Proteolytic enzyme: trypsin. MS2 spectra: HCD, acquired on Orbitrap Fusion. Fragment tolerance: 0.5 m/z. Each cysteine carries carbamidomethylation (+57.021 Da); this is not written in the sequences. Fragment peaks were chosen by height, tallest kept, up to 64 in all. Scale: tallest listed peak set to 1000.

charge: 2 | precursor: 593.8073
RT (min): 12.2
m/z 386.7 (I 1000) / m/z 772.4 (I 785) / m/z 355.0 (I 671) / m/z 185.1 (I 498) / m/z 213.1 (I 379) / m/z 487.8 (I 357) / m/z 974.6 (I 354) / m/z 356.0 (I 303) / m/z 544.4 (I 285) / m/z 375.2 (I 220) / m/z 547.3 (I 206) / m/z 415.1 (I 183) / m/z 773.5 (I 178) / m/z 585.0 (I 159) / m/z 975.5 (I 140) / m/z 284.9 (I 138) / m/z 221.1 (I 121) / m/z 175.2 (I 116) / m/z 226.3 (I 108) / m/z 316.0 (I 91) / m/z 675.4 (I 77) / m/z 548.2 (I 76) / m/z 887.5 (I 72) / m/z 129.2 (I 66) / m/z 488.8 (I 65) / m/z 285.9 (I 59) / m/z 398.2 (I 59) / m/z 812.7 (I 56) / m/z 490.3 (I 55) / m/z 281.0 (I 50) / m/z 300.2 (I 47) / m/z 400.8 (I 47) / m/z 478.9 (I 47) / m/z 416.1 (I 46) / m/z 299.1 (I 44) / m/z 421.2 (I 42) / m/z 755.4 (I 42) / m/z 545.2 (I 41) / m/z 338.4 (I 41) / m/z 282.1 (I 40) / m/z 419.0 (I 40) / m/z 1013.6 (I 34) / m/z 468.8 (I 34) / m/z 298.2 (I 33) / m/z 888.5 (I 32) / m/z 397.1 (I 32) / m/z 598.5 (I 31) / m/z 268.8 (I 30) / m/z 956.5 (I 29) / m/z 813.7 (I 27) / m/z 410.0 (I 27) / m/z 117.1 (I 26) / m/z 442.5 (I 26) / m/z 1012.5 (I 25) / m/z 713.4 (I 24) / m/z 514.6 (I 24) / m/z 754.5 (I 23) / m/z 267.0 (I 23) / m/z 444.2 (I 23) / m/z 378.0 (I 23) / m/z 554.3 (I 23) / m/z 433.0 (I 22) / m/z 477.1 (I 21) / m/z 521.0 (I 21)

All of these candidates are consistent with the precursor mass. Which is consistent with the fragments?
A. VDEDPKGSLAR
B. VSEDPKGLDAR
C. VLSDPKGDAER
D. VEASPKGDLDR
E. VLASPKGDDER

Answer: C
Matched b and y ions stand at 5 for A, 5 for B, 19 for C, 8 for D and 9 for E.

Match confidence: near certain
Ions assigned: 175.2 (y1), 375.2 (y3), 490.3 (y4), 547.3 (y5), 675.4 (y6), 772.4 (y7), 386.7 (y7++), 887.5 (y8), 974.6 (y9), 487.8 (y9++), 544.4 (y10++), 213.1 (b2), 300.2 (b3), 415.1 (b4), 1012.5 (b10), 754.5 (y7-H2O), 755.4 (y7-NH3), 956.5 (y9-H2O), 185.1 (a2), 585.0 (precursor-H2O++), 416.1 (b4 M+1), 548.2 (y5 M+1), 773.5 (y7 M+1), 888.5 (y8 M+1), 975.5 (y9 M+1)